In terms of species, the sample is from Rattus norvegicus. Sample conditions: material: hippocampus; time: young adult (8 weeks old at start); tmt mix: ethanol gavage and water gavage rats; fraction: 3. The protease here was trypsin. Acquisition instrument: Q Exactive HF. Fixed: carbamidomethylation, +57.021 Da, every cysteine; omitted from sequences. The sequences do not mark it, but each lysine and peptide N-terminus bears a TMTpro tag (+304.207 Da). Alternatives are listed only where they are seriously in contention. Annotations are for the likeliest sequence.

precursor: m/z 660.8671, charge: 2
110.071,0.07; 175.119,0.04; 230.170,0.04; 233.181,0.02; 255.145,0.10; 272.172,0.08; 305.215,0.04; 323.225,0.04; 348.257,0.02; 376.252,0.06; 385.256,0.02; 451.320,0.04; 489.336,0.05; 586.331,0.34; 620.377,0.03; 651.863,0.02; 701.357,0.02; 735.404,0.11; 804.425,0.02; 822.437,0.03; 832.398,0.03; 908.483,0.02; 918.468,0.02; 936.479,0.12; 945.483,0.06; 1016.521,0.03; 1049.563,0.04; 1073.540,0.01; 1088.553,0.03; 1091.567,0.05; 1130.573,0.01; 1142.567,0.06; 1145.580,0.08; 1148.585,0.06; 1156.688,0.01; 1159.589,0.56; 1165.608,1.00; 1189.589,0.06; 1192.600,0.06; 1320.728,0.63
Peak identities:
175.119	y1 +R
272.172	y2 +P
385.256	y3 +L
586.331	y5 +SN
701.357	y6 +D
832.398	y7 +M
945.483	y8 +L
376.252	b1 +A
489.336	b2 +L
620.377	b3 +M
735.404	b4 +D
822.437	b5 +S
936.479	b6 +N
1049.563	b7 +L
255.145	y2-NH3
804.425	b5-H2O
918.468	b6-H2O
348.257	a1
908.483	a6
651.863	prec-H2O++
1320.728	prec
305.215	cleaved tag
Ranked matches: {"ALMDSNLPR": "99%"}
Modifications: only the fixed ones; Theoretical neutral mass: 1319.7192 Da; Share of listed intensity explained: 46%; Precursor neutral mass: 1319.720 Da; Residues the ladder does not order: none